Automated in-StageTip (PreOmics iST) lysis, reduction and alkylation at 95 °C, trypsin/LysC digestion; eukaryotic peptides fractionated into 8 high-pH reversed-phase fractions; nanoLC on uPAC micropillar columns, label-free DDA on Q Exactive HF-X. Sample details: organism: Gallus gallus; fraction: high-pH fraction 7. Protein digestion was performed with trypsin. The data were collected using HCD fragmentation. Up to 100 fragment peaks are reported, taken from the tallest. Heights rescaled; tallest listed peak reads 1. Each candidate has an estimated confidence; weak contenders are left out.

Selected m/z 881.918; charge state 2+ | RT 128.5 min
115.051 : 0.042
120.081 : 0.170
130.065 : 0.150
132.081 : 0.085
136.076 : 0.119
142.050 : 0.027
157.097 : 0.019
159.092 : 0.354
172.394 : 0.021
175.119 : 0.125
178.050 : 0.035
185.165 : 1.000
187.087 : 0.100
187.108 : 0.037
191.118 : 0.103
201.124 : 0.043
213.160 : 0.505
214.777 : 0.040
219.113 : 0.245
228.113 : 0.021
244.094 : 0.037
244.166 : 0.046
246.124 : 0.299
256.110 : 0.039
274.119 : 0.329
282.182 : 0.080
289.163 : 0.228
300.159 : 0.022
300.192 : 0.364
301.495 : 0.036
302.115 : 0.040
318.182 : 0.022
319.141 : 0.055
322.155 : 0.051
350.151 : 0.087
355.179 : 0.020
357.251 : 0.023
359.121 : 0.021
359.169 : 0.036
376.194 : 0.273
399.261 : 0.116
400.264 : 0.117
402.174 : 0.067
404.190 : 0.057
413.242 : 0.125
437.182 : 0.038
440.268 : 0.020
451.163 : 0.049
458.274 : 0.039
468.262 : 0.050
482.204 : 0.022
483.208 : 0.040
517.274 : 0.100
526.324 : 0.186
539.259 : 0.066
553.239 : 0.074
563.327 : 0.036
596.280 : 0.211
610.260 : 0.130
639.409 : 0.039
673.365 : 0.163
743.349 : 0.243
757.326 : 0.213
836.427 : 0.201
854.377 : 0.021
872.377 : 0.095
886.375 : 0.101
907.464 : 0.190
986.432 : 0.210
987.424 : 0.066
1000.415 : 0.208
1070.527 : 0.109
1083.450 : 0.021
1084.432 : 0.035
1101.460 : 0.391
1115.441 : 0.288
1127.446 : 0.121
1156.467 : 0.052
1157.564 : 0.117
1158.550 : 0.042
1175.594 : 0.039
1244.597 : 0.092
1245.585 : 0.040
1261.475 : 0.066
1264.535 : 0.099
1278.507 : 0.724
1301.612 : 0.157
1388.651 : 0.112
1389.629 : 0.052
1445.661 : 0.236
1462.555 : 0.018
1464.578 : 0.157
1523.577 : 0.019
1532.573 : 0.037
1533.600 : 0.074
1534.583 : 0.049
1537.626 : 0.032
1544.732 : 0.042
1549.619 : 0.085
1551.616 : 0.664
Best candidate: FAVGSGSSYAYGVLDGGR
Match probability: 90%
Other candidates: nothing close
Elemental formula: C78H115N21O26
Monoisotopic mass: 1761.8322 Da
Explained intensity: 21%
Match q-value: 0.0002
Source protein: Proteasome subunit beta type-5 (PSMB5, P34065)
Position in protein: 181-198
Organism: Gallus gallus
Observed mass: 1761.821 Da
Order taken from the database: F1-A2, G12-V13
Fragment matches:
mz,ion
219.113,b2
1445.661,y15
289.163,y3
836.427,y8
907.464,y9
120.081,F immonium
673.365,y7
1301.612,y13
175.119,y1
136.076,Y immonium
1157.564,y11
1388.651,y14
1070.527,y10
191.118,a2
517.274,y5
1244.597,y12
404.190,y4
1544.732,y16
318.182,b3